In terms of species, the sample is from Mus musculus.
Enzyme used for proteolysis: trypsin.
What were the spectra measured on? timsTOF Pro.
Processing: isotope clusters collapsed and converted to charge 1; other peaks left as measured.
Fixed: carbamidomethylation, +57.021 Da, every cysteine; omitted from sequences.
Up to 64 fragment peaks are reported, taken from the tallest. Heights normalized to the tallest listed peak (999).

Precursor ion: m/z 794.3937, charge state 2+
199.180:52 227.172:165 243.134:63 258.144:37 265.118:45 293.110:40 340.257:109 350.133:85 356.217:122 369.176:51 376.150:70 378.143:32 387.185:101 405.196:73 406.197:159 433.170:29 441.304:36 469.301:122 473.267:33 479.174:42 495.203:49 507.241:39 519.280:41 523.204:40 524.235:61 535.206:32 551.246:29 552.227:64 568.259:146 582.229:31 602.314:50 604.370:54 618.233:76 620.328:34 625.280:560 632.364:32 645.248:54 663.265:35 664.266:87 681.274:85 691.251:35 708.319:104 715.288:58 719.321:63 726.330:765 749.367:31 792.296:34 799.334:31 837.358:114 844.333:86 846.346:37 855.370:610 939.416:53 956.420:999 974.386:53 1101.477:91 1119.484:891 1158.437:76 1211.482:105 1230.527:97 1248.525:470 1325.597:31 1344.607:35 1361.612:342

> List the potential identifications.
{"LLLEYTETGYEEK": 0.99}

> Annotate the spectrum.
405.196 y3; 568.259 y4; 625.280 y5; 726.330 y6; 855.370 y7; 956.420 y8; 1119.484 y9; 1248.525 y10; 1361.612 y11; 227.172 b2; 340.257 b3; 469.301 b4; 632.364 b5; 258.144 y2-H2O; 387.185 y3-H2O; 708.319 y6-H2O; 837.358 y7-H2O; 1101.477 y9-H2O; 1230.527 y10-H2O; 199.180 a2; 441.304 a4; 604.370 a5; 243.134 int LE; 265.118 int YT; 350.133 int GYE; 356.217 int LLE; 406.197 int LEY; 479.174 int GYEE; 495.203 int YTET; 507.241 int LEYT; 519.280 int LLEY; 523.204 int EYTE

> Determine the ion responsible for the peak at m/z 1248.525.
m/z 1248.525 = y10; the last 10 residues (EYTETGYEEK), charge 1+.